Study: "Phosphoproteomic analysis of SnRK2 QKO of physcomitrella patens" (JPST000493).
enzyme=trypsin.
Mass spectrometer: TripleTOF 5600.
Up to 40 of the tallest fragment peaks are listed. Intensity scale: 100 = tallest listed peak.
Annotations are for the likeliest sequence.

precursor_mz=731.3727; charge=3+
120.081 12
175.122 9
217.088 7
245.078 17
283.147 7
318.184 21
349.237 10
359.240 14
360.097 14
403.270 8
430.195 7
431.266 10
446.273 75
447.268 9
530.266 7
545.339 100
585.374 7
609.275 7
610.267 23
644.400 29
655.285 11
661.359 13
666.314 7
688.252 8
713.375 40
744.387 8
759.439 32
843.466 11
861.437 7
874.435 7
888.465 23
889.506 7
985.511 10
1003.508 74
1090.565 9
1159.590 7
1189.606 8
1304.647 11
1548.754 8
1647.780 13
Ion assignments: 545.34 y(5), 446.27 y(4), 1003.51 y(9), 759.44 y(7), 644.40 y(6), 888.47 y(8), 318.18 b(3), 245.08 int DE, 359.24 y(3), 661.36 b(6), 1647.78 b(16), 120.08 F immonium, 1304.65 b(13), 843.47 b(8)-18, 985.51 y(9)-18, 431.27 b(4), 175.12 y(1), 1189.61 b(12), 744.39 b(7)-18, 403.27 a(4), 666.31 y(13)(2+), 1159.59 y(11)
Potential peptides:
1. FGIITETVGDGVDEDVVSAIR	0.99
Mods: none
Precursor mass error: -2.1 ppm
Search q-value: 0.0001
Observed mass: 2191.096 Da